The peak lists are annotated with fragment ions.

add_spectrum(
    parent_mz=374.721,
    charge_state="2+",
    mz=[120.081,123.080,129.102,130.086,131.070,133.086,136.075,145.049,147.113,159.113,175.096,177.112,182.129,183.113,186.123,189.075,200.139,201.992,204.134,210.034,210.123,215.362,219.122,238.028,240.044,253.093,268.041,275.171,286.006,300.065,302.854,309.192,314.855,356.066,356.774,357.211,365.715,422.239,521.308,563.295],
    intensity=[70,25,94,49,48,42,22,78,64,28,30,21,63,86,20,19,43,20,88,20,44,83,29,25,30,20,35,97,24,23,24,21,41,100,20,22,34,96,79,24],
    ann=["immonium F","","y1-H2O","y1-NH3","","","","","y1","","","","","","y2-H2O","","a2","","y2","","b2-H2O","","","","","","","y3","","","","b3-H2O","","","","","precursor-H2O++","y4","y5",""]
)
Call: QVVFAGK [confident, 99%]
Modified residues: none | Formula: C35H57N9O9 | Monoisotopic mass: 747.4279 Da | Bonds covered: 5 of 6 | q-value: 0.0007 | Neutral mass: 747.427 Da | Order not shown by the fragments: Q1-V2

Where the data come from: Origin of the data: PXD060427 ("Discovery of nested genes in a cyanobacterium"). Sample species: Synechocystis sp. PCC 6803. High-density culture, rhamnose induction 24 h, bead lysis, DDM solubilisation, anti-FLAG M2 co-IP, FLAG peptide elution; Lys-C/trypsin digestion, StageTip cleanup; EASY-nLC 1200 C18 36 min gradient, Q Exactive HF DDA top7 HCD. Conditions of this sample: strain: PCC 6803 wild type; material: cells; genotype: wild type carrying rhamnose-inducible FLAG-tagged protein plasmid; medium: CD medium, high-density cultivation; time: 24 h after rhamnose induction; extract: anti-FLAG co-immunoprecipitation eluate. Digestion: trypsin. Instrument for these spectra: Q Exactive HF. Multiply charged fragments may be listed at their singly charged m/z, since the data were charge-deconvoluted.